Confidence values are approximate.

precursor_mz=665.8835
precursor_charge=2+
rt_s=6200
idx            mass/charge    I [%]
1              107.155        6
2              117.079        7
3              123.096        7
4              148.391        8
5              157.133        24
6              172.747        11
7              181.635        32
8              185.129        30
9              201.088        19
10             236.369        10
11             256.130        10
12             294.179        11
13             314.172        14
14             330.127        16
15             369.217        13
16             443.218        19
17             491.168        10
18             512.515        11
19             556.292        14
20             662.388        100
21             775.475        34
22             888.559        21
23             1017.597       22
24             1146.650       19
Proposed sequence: LAEELLPSAIFK [very strong, 99%]
Mods: none
Molecular formula: C63H103N13O18
Precursor error: -1.5 ppm
Matched intensity: 75%
Backbone bonds with an ion: 6 of 11
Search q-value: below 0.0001
Observed mass: 1329.752 Da
Annotated peaks: 662.388 y6; 775.475 y7; 185.129 b2; 157.133 a2; 1017.597 y9; 888.559 y8; 443.218 b4; 201.088 int AE; 1146.650 y10; 314.172 b3; 556.292 b5; 369.217 int LPSA; 294.179 y2; 256.130 int PSA

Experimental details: The analysed material came from Arabidopsis thaliana. The sample: genotype: DCS1 overexpression (YFP tag); treatment: immunoprecipitation bait DCS1 (YFP tag). Proteolysis was carried out with trypsin. Tandem mass spectra were obtained on Orbitrap Fusion by means of HCD fragmentation.